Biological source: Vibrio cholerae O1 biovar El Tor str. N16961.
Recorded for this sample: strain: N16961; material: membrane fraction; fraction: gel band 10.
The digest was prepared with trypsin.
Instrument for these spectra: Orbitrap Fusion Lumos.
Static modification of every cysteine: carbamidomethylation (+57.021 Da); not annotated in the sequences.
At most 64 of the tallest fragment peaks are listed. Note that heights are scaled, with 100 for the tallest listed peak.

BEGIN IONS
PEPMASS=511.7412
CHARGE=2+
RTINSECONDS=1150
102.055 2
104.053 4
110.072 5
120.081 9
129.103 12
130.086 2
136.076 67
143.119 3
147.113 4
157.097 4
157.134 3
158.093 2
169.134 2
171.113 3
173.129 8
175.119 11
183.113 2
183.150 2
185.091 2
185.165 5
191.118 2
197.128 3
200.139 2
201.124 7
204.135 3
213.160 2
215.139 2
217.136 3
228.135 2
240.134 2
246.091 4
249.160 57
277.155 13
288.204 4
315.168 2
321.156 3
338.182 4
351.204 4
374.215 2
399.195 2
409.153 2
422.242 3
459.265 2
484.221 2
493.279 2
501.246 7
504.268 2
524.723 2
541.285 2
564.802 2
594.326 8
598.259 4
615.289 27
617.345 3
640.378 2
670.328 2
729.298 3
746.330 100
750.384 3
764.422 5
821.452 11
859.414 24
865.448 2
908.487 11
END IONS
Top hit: YLMNYYR
Match confidence: 99%
Modified residues: none
Chemical formula: C48H67N11O12S
Precursor mass error: -1.3 ppm
Intensity explained: 67%
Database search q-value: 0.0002
Source protein: GTPase Der (der, Q9KTW7)
Organism: Vibrio cholerae
Annotated peaks:
* 104.053 = Imm-M
* 136.076 = Imm-Y
* 158.093 = y1-NH3
* 175.119 = y1
* 246.091 = int MN
* 249.160 = a2
* 277.155 = b2
* 321.156 = y2-NH3
* 338.182 = y2
* 409.153 = int MNY
* 484.221 = y3-NH3
* 501.246 = y3
* 598.259 = y4-NH3
* 615.289 = y4
* 729.298 = y5-NH3
* 746.330 = y5
* 859.414 = y6
Likely co-fragmented peptide: LSGGITAAFGK, 2+, precursor 511.29. Ions: y1 147.113, b2 201.124, y2 204.135, b4 315.168, y3 351.204, y4 422.242, y5 493.279, y6 594.326, y9 821.452, y10 908.487